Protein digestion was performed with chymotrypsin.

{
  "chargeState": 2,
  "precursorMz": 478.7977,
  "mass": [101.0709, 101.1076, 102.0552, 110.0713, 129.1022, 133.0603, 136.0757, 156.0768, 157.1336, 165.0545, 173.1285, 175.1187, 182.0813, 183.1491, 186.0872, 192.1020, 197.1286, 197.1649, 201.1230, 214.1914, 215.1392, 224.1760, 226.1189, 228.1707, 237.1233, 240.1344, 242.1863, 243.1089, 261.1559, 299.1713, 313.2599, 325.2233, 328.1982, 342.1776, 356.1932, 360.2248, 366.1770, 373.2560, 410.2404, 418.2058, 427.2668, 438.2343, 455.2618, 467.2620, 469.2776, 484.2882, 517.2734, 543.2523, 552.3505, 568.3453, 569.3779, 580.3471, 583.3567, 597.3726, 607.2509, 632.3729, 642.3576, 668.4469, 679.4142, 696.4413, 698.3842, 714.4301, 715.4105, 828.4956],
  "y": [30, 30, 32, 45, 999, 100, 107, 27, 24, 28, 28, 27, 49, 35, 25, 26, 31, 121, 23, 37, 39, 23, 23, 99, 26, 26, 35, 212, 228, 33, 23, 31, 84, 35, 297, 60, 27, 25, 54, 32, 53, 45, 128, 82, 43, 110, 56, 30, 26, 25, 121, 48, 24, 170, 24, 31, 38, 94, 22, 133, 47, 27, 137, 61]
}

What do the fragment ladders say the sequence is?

For the precursor at m/z 478.7977 in charge state 2+, the neutral mass is 955.581 Da.

y series, C-terminal residue first, counted from water plus a proton (19.018):
y1 133.0603: +114.0425 = N
y2 261.1559: +128.0956 = K
y3 360.2248: +99.0689 = V
y(n) 715.4105: +355.1857 = a gap, not read here
y(n) 828.4956: +113.0851 = L/I
From the last y ion to the whole peptide (MH+): 128.09 = K

Take a proton (1.007) as the start and read the b series from the N-terminus:
b2 242.1863: +241.1790 = tentatively K + L/I, order unknown
b(n) 484.2882: +242.1019 = tentatively N + Q, order unknown
b(n) 597.3726: +113.0844 = L/I
b(n) 696.4413: +99.0687 = V
Going from the last b ion to the whole peptide (MH+ minus water): 242.14 = tentatively E + L/I, or K + N, order unknown

Together the steps give KL[242.1019 Da]LVKN, with each open stretch written as its mass. L is written for L/I.

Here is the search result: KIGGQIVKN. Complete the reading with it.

GGQ weighs 242.102, for the gap of 242.1019.
Whole peptide: calculated 955.581 Da, measured 955.581.

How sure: 99%
Assigned peaks: 101.0709: immonium Q; 101.1076: a(1); 133.0603: y(1); 214.1914: a(2); 224.1760: b(2)-H2O; 242.1863: b(2); 243.1089: int. GGQ; 261.1559: y(2); 299.1713: int. GQI; 356.1932: int. IGGQ; 360.2248: y(3); 467.2620: b(5)-NH3; 484.2882: b(5); 569.3779: a(6); 580.3471: b(6)-NH3; 597.3726: b(6); 668.4469: a(7); 679.4142: b(7)-NH3; 696.4413: b(7); 698.3842: y(7)-NH3; 715.4105: y(7); 828.4956: y(8)